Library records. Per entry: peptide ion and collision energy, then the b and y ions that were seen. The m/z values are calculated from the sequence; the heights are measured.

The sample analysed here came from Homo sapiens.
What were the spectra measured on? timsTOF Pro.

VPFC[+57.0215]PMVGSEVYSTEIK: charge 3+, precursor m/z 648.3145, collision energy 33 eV
260.20 72 y2
344.20 93 b3
370.69 64 y6^2
389.24 59 y3
420.23 115 y7^2
490.29 373 y4
504.23 186 b4
556.78 13 y10^2
577.32 441 y5
601.28 174 b5
720.36 66 y13^2
732.32 303 b6
740.38 999 y6
831.39 229 b7
839.45 406 y7
888.41 157 b8
968.49 140 y8
975.44 97 b9
1055.53 164 y9
1104.49 68 b10
1112.55 11 y10
1203.55 61 b11
1211.62 38 y11

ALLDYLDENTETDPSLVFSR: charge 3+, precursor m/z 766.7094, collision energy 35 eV
262.15 599 y2
403.23 973 y7^2
508.29 999 y4
576.30 96 b5
689.39 452 b6
708.40 408 y6
805.46 556 y7
920.48 469 y8
1021.53 269 y9
1114.04 78 y19^2

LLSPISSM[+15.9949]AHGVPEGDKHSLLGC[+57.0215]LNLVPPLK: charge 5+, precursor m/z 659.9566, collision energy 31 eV
227.18 396 b2
357.25 810 y3
454.30 731 y4
553.37 530 y5
605.32 731 b12^2
666.45 566 y6
746.88 737 b15^2
780.50 353 y7
1122.11 475 y21^2
1190.64 999 y22^2

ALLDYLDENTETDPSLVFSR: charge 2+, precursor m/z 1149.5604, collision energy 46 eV
262.15 355 y2
298.21 347 b3
409.22 818 y3
413.24 438 b4
508.29 578 y4
576.30 999 b5
621.37 710 y5
689.39 586 b6
708.40 413 y6
804.41 545 b7
805.46 759 y7
920.48 413 y8
933.46 503 b8
1021.53 215 y9
1150.57 710 y10
1251.62 272 y11
1365.66 603 y12
1494.71 91 y13
1609.73 272 y14

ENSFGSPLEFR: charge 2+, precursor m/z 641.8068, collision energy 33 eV
244.09 223 b2
322.19 264 y2
331.12 161 b3
451.23 111 y3
478.19 175 b4
535.21 118 b5
564.31 122 y4
661.37 877 y5
748.40 444 y6
805.42 999 y7
832.38 151 b8
952.49 173 y8
961.43 122 b9
1039.52 95 y9
1153.56 74 y10

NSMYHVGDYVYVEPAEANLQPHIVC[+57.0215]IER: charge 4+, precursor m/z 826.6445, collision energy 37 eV
333.12 390 b3
496.19 540 b4
512.27 735 y8^2
577.28 289 y4
633.24 434 b5
665.28 553 b11^2
676.34 622 y5
689.87 251 y11^2
714.82 465 b12^2
725.39 848 y12^2
732.31 314 b6
789.33 452 b7
789.43 182 y6
825.43 358 y14^2
873.95 999 y15^2
926.49 572 y7
938.47 383 y16^2
1023.54 496 y8
1067.43 603 b9
1151.60 465 y9
1166.49 408 b10
1329.56 452 b11
1557.67 132 b13